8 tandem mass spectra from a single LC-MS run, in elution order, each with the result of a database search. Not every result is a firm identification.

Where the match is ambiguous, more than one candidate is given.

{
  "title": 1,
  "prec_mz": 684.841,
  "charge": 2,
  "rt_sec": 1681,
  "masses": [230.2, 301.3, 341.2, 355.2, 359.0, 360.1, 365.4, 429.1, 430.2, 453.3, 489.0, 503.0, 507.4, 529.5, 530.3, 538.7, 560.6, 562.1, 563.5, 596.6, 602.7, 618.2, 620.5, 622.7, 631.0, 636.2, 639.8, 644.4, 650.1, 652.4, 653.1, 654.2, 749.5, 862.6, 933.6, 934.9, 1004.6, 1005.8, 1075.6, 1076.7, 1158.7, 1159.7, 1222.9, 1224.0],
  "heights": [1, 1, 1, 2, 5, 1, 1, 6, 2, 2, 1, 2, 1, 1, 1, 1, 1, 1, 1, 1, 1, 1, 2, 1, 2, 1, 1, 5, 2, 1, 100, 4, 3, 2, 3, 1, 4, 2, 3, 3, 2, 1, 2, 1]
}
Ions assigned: y3 +AM[Oxidation]K 365.4 | b7 862.6 | b8 +A 933.6 | b9 +A 1004.6 | b10 +A 1075.6 | b9 M+1 1005.8
Proposed peptides:
#1 VFGRC[Carbamidomethyl]ELAAAM[Oxidation]K (90%)
Stretches of unproven order: V1-L7, M11-K12

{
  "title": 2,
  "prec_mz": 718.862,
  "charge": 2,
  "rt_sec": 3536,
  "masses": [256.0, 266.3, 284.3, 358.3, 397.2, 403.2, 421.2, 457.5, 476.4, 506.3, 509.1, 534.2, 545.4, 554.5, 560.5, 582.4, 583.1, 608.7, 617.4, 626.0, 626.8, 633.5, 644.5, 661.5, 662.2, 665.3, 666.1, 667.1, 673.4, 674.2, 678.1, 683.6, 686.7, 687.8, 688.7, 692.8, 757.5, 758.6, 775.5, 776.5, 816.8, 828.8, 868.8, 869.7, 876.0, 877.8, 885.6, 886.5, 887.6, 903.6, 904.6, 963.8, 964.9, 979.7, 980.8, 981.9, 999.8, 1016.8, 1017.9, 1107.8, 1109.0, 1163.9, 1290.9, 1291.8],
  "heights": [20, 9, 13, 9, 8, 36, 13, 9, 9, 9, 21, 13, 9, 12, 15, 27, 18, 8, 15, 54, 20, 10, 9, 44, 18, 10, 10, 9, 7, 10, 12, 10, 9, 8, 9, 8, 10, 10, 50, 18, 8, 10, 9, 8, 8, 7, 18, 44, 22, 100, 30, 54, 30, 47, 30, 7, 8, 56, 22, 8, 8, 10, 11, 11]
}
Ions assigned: y2 +HK 284.3 | y3 +L 397.2 | y4 +Y 560.5 | y5 +T 661.5 | y6 +N 775.5 | y7 +Q 903.6 | y8 +I 1016.8 | y8++ 509.1 | y9 +F 1163.9 | y9++ 582.4 | y10++ +S 626.0 | b4 421.2 | b5 +I 534.2 | b11 1290.9 | y2-H2O 266.3 | y6-H2O 757.5 | y7-H2O 885.6 | b4-H2O 403.2 | a5 506.3 | b6-H2O or y5-NH3 644.5 | y7 M+1 904.6 | y8 M+1 1017.9 | b11 M+1 1291.8
Proposed peptides:
#1 DASFIQNTYLHK (99%)
Stretches of unproven order: D1-A2

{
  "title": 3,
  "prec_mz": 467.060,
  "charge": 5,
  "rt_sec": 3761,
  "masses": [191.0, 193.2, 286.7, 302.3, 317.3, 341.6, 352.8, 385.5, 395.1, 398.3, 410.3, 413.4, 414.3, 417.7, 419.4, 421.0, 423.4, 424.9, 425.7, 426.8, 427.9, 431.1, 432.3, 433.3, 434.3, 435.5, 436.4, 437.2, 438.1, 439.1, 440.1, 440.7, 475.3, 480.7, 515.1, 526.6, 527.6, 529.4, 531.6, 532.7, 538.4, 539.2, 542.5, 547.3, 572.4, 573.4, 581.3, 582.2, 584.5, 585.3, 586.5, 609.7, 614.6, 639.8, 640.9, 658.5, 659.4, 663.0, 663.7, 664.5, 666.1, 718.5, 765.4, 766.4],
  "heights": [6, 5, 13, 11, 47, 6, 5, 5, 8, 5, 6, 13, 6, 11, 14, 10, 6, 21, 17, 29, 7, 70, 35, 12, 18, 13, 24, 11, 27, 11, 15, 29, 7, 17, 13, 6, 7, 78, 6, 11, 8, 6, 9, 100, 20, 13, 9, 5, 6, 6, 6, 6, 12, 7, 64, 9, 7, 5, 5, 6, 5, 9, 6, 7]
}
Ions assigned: y4 475.3 | y5 +P 572.4 | y5++ 286.7 | y11++ 663.0 | b6 581.3 | b4-H2O 395.1 | a2 191.0
Proposed peptides:
#1 FAGHPAAQVKLEWPKVPSNVR (40%)

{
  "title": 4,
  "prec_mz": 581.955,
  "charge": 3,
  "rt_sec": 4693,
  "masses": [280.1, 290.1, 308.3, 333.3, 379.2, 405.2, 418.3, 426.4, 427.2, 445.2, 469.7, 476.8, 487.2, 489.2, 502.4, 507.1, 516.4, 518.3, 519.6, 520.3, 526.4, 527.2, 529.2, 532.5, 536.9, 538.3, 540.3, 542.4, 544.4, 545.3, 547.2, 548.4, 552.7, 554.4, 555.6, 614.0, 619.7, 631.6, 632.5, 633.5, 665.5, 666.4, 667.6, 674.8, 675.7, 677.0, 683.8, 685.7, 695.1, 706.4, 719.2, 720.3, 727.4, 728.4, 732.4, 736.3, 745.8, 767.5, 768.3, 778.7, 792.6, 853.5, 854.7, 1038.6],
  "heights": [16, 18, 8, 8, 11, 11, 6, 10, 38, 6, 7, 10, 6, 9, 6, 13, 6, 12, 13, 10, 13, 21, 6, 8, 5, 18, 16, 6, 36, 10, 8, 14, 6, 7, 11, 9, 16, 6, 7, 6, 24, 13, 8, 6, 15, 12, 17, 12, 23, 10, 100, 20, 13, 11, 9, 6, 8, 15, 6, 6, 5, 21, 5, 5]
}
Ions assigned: y2 +DR 290.1 | y3 +D 405.2 | y4 +L 518.3 | y5 +F 665.5 | y5++ 333.3 | y8 +PYI 1038.6 | y10++ +AK 619.7 | y11++ +Q 683.8 | y12++ +A 719.2 | y13++ +F 792.6 | b3 +C[Carbamidomethyl]FA 379.2 | b4 +Q 507.1 | b6 +AK 706.4 | b9++ +PYI 540.3 | b10++ +F 614.0 | b4-H2O 489.2 | a2 280.1 | y5 M+1 666.4
Proposed peptides:
#1 C[Carbamidomethyl]FAQAKPYIFLDDR (99%)
From protein: Alpha-2-macroglobulin like 1 (A2ML1, A0A8V0ZQ48); Protein's organism: Gallus gallus; Stretches of unproven order: A5-K6, P7-I9, D13-R14

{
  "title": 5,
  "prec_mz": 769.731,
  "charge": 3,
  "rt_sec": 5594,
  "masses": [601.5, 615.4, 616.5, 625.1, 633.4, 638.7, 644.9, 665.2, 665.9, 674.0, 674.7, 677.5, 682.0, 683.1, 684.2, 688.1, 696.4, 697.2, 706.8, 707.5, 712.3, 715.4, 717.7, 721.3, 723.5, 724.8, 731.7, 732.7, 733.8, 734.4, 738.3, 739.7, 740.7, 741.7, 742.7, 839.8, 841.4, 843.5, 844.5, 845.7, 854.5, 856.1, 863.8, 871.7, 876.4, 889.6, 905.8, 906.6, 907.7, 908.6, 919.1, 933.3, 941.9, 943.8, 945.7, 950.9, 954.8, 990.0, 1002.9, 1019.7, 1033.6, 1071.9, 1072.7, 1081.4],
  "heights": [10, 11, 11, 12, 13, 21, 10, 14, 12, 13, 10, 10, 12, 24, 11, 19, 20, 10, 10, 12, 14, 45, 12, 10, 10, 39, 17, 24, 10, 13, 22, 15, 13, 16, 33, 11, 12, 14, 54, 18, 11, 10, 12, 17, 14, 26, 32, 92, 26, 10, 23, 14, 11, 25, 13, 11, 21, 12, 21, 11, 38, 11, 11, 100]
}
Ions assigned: y6 601.5 | y7 +N 715.4 | y8 +E 844.5 | y10 +EV 1072.7 | y12++ +DT 644.9 | y17++ 919.1 | y18++ +A 954.8 | y20++ +SA 1033.6 | b7 615.4 | b9 +KY 906.6 | b10 +I 1019.7 | b13++ +DTE 683.1 | b14++ +V 732.7 | b21++ 1081.4 | y8 M+1 845.7 | b9 M+1 907.7
Proposed peptides:
#1 QLSAAGSKYIDTEVENAINGVK (99%)
Stretches of unproven order: Q1-L2, S3-A4, G6-S7, K8-Y9, D11-T12, A17-V21

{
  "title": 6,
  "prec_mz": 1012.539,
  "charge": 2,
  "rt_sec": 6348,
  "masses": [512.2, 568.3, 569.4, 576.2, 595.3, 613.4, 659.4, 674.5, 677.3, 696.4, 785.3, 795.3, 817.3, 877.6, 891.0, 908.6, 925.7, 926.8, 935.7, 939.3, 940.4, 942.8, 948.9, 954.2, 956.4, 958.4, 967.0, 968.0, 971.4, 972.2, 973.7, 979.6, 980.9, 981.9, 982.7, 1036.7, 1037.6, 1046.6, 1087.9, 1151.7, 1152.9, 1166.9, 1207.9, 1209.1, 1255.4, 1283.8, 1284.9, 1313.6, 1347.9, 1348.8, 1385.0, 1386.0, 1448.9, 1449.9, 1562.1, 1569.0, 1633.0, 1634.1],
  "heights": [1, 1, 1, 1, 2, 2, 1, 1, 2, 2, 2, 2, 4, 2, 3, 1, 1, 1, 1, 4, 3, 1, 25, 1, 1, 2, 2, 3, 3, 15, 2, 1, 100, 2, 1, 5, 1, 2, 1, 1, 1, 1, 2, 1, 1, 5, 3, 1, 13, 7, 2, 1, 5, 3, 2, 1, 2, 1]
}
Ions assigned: y6 795.3 | y8 +KL 1036.7 | y11 +PVD 1347.9 | y12 +T 1448.9 | y13 +L 1562.1 | y14++ +A 817.3 | y16++ +PF 939.3 | b6 677.3 | y8 M+1 1037.6 | y11 M+1 1348.8 | y12 M+1 1449.9
Proposed peptides:
#1 M[Oxidation]PFALTPVDKLVQFM[Oxidation]VR (90%)
Stretches of unproven order: P2-F3, P7-D9, K10-L11, V12-R17

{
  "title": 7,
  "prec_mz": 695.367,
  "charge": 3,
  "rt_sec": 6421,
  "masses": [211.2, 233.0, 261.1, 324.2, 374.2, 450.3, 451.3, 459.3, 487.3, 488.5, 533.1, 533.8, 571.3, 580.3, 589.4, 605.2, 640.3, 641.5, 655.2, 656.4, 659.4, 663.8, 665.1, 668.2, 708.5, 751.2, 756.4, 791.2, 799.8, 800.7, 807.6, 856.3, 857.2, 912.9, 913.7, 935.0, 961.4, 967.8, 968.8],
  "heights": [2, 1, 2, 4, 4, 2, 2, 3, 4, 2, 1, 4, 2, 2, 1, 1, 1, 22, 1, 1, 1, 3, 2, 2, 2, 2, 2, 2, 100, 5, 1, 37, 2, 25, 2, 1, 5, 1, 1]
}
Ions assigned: y5 708.5 | y12++ 799.8 | y13++ +L 856.3 | y13+++ 571.3 | y14++ +I 912.9 | y15+++ +P 641.5 | b3 +YPI 374.2 | b4 +L 487.3 | a4 459.3
Proposed peptides:
#1 YPILPEYLQC[Carbamidomethyl]VKELYR (99%)
Stretches of unproven order: P5-V11, K12-R16

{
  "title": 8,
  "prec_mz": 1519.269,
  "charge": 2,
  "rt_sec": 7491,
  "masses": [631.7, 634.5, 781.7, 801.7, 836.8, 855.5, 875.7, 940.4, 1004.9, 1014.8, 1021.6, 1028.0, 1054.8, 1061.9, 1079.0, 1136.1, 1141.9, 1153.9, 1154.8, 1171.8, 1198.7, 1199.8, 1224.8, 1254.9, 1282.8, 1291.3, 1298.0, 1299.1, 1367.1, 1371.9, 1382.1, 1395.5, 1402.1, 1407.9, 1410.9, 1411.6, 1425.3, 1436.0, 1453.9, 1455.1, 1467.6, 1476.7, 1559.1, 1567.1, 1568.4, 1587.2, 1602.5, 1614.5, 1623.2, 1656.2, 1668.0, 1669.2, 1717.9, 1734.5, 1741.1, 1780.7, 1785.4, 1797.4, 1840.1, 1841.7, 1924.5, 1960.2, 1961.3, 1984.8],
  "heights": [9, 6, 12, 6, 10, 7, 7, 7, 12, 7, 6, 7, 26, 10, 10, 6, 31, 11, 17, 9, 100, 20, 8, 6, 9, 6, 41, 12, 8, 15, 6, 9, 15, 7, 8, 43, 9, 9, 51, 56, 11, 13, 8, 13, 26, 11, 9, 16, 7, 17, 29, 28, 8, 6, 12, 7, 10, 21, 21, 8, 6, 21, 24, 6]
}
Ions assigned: y6 781.7 | y9 +ATT 1054.8 | y10 +S 1141.9 | y11 +G 1198.7 | y12 +V 1298.0 | y14 +GV 1453.9 | y15 +L 1567.1 | y16 +T 1668.0 | y18 +YE 1960.2 | y24++ 1291.3 | y27++ +PAA 1410.9 | b11 1079.0 | b17 1741.1 | b18 +V 1840.1 | y14-H2O 1436.0 | y27-H2O++ 1402.1 | b11-NH3 1061.9 | b12-NH3 1224.8 | b14-NH3 1455.1 | y11 M+1 1199.8 | y12 M+1 1299.1 | y16 M+1 1669.2 | y18 M+1 1961.3
Proposed peptides:
#1 GC[Carbamidomethyl]PAALPLANIYETLGVVGSATTQLYSDR (90%)
Stretches of unproven order: G1-C2, P3-A5, L6-I11, Y12-E13, G16-V17, A21-T23, Q24-R29

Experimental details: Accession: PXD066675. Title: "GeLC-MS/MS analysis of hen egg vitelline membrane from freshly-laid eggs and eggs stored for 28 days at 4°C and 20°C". The sample material stems from Gallus gallus. The study asks how the proteome of the hen egg vitelline membrane changes during 28 days of egg storage at 4 °C and at 20 °C. Membranes from freshly laid eggs and from stored eggs were pooled (six pools of four eggs per condition) and analysed by label-free GeLC-MS/MS in technical triplicate. Experimental condition: strain: Lohmann Tradition laying hens; material: egg vitelline membrane; time: 28 days storage; treatment: storage at 20 °C. Enzyme: trypsin. Mass spectrometer used: LTQ Orbitrap Velos. The fragment scans are low resolution (about ±0.5 m/z).